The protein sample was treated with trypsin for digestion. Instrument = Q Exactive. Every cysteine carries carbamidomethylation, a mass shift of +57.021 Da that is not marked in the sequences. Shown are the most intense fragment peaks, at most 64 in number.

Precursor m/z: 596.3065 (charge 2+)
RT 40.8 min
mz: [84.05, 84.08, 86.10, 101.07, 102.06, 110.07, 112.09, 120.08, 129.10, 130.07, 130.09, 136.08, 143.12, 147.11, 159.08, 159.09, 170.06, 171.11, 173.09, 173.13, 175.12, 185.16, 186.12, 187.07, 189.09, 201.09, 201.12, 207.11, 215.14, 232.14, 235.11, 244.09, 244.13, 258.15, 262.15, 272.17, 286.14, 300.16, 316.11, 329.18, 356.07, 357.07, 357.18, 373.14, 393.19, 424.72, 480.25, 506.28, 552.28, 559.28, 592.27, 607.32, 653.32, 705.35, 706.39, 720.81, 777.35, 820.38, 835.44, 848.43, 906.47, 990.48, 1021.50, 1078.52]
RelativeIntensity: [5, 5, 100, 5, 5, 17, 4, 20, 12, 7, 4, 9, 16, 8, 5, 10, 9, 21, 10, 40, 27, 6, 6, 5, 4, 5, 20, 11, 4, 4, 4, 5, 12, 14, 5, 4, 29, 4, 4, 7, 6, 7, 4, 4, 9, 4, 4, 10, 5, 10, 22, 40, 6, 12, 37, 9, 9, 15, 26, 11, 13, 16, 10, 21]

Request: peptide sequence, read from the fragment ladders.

For precursor m/z 596.3065 and charge 2+: neutral mass 1190.598 Da.

y ladder (C-terminus first), start = water + proton (19.018):
y1 175.12: +156.10 = R
y2 262.15: +87.03 = S
y3 393.19: +131.04 = M
y4 506.28: +113.09 = L/I
y5 607.32: +101.04 = T
y6 706.39: +99.07 = V
y7 835.44: +129.05 = E
y8 906.47: +71.03 = A
y9 1021.50: +115.03 = D
y10 1078.52: +57.02 = G
MH+ exceeds the last y ion by 113.09, corresponding to L/I

For the b series, read from the N-terminus and start from a proton (1.007):
b2 171.11: +170.10 = a gap consistent with A + V, or G + L/I
b3 286.14: +115.03 = D
b4 357.18: +71.04 = A

The matched peptide reads LGDAEVTLMSR and has a calculated mass of 1190.597 Da. The ladders do not distinguish L from I.

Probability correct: 99%
Interpreted peaks:
mz,ion
84.05,immonium E-H2O
86.10,immonium L/I
102.06,immonium E
112.09,immonium R-NH3
143.12,a2
159.08,internal-DA-CO
171.11,b2
173.09,internal-AE-CO
173.13,internal-VT-CO
175.12,y1
187.07,internal-DA
201.09,internal-AE
201.12,internal-VT
215.14,internal-TL
244.09,internal-GDA
258.15,a3
262.15,y2
286.14,b3
300.16,internal-AEV
316.11,internal-DAE
329.18,a4
357.18,b4
373.14,internal-GDAE
393.19,y3
506.28,y4
607.32,y5
706.39,y6
835.44,y7
906.47,y8
1021.50,y9
1078.52,y10